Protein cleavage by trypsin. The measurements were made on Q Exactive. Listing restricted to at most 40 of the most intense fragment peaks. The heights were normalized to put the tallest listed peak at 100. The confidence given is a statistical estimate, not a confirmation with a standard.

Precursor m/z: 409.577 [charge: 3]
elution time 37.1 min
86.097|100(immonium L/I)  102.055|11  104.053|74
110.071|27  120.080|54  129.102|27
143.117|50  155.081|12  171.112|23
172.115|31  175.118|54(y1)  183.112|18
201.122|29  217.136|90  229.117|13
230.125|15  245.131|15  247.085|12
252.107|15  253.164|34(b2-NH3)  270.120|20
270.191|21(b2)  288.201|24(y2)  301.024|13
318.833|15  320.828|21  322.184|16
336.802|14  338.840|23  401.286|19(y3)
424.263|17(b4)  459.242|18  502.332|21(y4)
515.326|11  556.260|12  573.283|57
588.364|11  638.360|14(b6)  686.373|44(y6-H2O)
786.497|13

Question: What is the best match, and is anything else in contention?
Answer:
1) IRPGVDSTLLR, secure, 99%